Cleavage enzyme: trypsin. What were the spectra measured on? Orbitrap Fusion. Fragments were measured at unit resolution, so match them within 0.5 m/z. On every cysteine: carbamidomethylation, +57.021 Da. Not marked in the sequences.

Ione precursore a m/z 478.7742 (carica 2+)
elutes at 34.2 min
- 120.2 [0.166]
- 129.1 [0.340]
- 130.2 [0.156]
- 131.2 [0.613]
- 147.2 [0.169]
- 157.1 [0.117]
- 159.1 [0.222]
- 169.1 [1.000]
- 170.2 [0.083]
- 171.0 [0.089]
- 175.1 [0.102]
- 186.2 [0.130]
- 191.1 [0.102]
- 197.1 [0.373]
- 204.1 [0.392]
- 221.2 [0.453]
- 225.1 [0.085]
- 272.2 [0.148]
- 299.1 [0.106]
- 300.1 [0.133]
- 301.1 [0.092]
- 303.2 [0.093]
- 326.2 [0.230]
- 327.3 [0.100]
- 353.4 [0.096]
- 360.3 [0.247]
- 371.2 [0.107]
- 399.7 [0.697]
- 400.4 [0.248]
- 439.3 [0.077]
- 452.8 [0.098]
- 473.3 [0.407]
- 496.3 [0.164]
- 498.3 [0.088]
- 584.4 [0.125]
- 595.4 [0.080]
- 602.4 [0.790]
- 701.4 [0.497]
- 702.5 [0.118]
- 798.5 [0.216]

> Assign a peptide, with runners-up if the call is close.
{"SAPVELGVGK": "firm"}

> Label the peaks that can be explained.
m/z 602.4: y6
m/z 399.7: y8²⁺
m/z 131.2: a2
m/z 701.4: y7
m/z 473.3: y5
m/z 204.1: y2
m/z 129.1: y1-H2O
m/z 360.3: y4
m/z 159.1: b2
m/z 798.5: y8
m/z 147.2: y1
m/z 186.2: y2-H2O
m/z 584.4: y6-H2O
m/z 702.5: y7 isotope
m/z 303.2: y3

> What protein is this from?
DUF4007 domain-containing protein (MSMEG_1243, A0QRU6), residues 42 to 51.

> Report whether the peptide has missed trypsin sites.
Zero missed sites.

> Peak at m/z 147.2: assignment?
That's y1 at m/z 147.2, in other words the last residue (K), charge 1+.

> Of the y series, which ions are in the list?
y1, y2, y3, y4, y5, y6, y7 and y8.